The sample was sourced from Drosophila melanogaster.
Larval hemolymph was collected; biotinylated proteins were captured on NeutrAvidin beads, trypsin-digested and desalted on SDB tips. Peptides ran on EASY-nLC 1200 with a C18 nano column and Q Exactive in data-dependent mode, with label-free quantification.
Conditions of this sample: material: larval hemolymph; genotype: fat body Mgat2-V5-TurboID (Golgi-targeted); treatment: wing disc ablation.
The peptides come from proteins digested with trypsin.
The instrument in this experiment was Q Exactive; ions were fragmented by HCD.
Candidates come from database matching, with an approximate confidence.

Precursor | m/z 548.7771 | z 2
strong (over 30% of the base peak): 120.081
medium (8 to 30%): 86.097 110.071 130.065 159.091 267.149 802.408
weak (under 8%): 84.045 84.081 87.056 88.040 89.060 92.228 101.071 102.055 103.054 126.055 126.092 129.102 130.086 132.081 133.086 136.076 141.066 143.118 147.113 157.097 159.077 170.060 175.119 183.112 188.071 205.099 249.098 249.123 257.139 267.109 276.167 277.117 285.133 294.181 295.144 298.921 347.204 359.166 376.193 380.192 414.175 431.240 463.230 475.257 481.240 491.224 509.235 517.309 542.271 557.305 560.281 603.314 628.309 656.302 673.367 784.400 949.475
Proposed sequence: FFELEHFK [0.99]
Calculated mass: 1095.5389 Da | Matched intensity: 70% | From protein: Larval serum protein 2 (Lsp2, Q24388) | Order not shown by the fragments: none
Peak labels: 84.045 = immonium E-H2O | 84.081 = immonium K-NH3 | 86.097 = immonium L/I | 102.055 = immonium E | 110.071 = immonium H | 120.081 = immonium F | 129.102 = y(1)-H2O | 130.086 = y(1)-NH3 | 147.113 = y(1) | 249.098 = int EH-H2O | 249.123 = int FE-CO | 257.139 = int HF-CO | 267.109 = int EH | 267.149 = a(2) | 277.117 = int FE | 285.133 = int HF | 294.181 = y(2) | 295.144 = b(2) | 380.192 = int LEH | 414.175 = int EHF | 431.240 = y(3) | 509.235 = int ELEH | 542.271 = y(4)-H2O | 560.281 = y(4) | 673.367 = y(5) | 784.400 = y(6)-H2O | 802.408 = y(6) | 949.475 = y(7)